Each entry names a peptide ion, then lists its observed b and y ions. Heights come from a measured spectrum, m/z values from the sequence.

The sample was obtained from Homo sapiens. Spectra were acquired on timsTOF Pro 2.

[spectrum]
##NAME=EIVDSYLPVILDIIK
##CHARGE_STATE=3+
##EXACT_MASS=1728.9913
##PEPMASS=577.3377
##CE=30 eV
        mz  rel. int.      label
================================
   342.202        999      b(3)+
   373.281        482      y(3)+
   455.802        276     y(8)++
   457.229        562      b(4)+
   488.308        126      y(4)+
   544.261        735      b(5)+
   601.392        172      y(5)+
   707.325        253      b(6)+
   714.476        896      y(6)+
   813.544        815      y(7)+
   820.409        655      b(7)+
   910.597        562      y(8)+
  1388.804        241     y(12)+

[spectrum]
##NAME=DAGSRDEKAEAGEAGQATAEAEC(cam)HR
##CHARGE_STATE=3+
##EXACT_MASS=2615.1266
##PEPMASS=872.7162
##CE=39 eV
        mz  rel. int.      label
================================
   472.209        341      y(3)+
   565.757        999    b(11)++
   601.251        253      y(4)+
   615.270        417    y(11)++
   650.789        354    y(12)++
   672.288        443      y(5)+
   694.308        329    b(14)++
   786.848        557    b(16)++
   801.331        506      y(6)+
   872.368        126      y(7)+
   872.890        303    b(18)++
   973.416        519      y(8)+
  1044.453        506      y(9)+
  1059.470        341     b(10)+
  1072.970        126    b(22)++
  1172.511        519     y(10)+
  1300.570        139     y(12)+
  1316.571        506     b(13)+

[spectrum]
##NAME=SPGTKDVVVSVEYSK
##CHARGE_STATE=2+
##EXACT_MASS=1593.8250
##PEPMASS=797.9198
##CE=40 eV
        mz  rel. int.      label
================================
   343.161        437      b(4)+
   397.208        774      y(3)+
   526.251        262      y(4)+
   586.283        125      b(6)+
   625.319        387      y(5)+
   685.352        125      b(7)+
   712.351        425      y(6)+
   784.420        999      b(8)+
   811.420        749      y(7)+
   883.488        437      b(9)+
   910.488        699      y(8)+
   970.520        275     b(10)+
  1069.589        125     b(11)+
  1124.583        312     y(10)+
  1198.631        337     b(12)+
  1252.678        375     y(11)+
  1410.747        300     y(13)+

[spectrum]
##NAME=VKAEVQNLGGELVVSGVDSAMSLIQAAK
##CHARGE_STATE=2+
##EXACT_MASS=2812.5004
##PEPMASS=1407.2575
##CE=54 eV
        mz  rel. int.      label
================================
   428.250        763      b(4)+
   530.330        745      y(5)+
   655.377        218      b(6)+
   939.526        400      b(9)+
  1019.555        999     y(10)+
  1134.582        200     y(11)+
  1290.672        200     y(13)+
  1476.773        381     y(15)+

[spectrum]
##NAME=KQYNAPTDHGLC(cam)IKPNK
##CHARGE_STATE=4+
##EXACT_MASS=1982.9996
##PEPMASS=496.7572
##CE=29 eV
        mz  rel. int.      label
================================
   358.208        481      y(3)+
   420.224        679      b(3)+
   486.303        999      y(4)+
   599.388        302      y(5)+
   605.304        207      b(5)+
   613.302        500    b(11)++
   702.357        254      b(6)+
   759.418         94      y(6)+
   929.524        349      y(8)+
  1282.657        415     y(11)+

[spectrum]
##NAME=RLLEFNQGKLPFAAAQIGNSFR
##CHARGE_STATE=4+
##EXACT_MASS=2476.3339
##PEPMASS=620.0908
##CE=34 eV
        mz  rel. int.      label
================================
   383.277        383      b(3)+
   409.219        233      y(3)+
   482.254        560     y(9)++
   512.319        570      b(4)+
   580.284        999      y(5)+
   600.348        476    b(10)++
   648.875        411    b(11)++
   659.388        215      b(5)+
   693.368        570      y(6)+
   773.430        131      b(6)+
   793.446        261    b(14)++
   821.426        215      y(7)+
   892.464        579      y(8)+
   958.510        355      b(8)+
  1086.605        224      b(9)+
  1278.659         93     y(12)+

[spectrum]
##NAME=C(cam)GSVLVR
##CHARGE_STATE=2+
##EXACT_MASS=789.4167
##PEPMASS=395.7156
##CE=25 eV
        mz  rel. int.      label
================================
   274.187        205      y(2)+
   305.091        289      b(3)+
   387.271        945      y(3)+
   486.340        692      y(4)+
   573.372        518      y(5)+
   616.312         66      b(6)+
   630.393        999      y(6)+

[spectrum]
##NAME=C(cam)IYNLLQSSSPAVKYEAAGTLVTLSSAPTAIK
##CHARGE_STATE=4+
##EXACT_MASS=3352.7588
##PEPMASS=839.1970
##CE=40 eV
        mz  rel. int.      label
================================
   344.205        333     y(7)++
   432.282        333      y(4)+
   437.185        409      b(3)+
   529.334        666      y(5)+
   551.228        151      b(4)+
   600.372        833      y(6)+
   664.312        681      b(5)+
   687.404        484      y(7)+
   774.436        605      y(8)+
   777.396        242      b(6)+
   905.455        166      b(7)+
   988.567        711     y(10)+
   992.487        893      b(8)+
  1087.636        999     y(11)+
  1166.551        379     b(10)+

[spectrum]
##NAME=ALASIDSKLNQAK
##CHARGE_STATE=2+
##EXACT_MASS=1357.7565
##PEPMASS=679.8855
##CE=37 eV
        mz  rel. int.      label
================================
   256.166        450      b(3)+
   346.208        200      y(3)+
   460.251        749      y(4)+
   571.309        999      b(6)+
   573.336        982      y(5)+
   788.462        583      y(7)+
   903.489        433      y(8)+
  1103.605        799     y(10)+
  1174.643        450     y(11)+